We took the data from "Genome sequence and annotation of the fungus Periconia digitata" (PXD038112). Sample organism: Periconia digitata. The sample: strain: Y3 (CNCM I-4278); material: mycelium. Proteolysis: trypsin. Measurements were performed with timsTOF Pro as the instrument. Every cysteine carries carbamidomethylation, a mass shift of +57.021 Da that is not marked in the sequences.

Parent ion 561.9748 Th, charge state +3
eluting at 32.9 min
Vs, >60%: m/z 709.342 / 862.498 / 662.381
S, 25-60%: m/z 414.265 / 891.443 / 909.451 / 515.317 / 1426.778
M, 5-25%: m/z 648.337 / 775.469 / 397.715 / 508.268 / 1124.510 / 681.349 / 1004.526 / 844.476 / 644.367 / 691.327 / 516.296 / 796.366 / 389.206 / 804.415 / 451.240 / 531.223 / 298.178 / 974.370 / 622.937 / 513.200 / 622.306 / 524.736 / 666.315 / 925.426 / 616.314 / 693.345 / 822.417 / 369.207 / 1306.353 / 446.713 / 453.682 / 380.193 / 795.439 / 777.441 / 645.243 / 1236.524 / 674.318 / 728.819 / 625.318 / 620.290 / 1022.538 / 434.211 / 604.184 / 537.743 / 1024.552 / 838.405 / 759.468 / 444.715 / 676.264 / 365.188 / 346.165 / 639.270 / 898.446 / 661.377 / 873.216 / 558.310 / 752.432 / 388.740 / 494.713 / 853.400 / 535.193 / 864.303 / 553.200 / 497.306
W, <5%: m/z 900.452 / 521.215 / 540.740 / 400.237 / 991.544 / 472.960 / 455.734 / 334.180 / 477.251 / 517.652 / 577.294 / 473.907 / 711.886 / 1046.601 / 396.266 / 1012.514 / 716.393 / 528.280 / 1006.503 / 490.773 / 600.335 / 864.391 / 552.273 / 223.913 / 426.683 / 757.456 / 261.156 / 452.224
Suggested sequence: AWLHNSISLFTPVAK - 99%
Elemental formula: C80H122N20O20
Matched intensity: 55%
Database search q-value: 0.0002
Source protein: Carboxylic ester hydrolase (PDIGIT_LOCUS9791, A0A9W4UKR8)
Protein's organism: Periconia digitata
Measured neutral mass: 1682.903 Da
Order not fixed by the main ion series: A1-W2, L3-H4, P12-K15
Identified fragments: 261.156 int. LF, 346.165 b6-H2O^2, 365.188 int. LHN, 414.265 y4, 446.713 b8-NH3^2, 452.224 int. LHNS, 497.306 y5-H2O, 508.268 b4, 515.317 y5, 622.306 b5, 644.367 y6-H2O, 662.381 y6, 691.327 b6-H2O, 709.342 b6, 757.456 y7-H2O, 775.469 y7, 804.415 b7-H2O, 822.417 b7, 844.476 y8-H2O, 862.498 y8, 891.443 b8-H2O, 909.451 b8, 1004.526 b9-H2O, 1022.538 b9, 1426.778 y13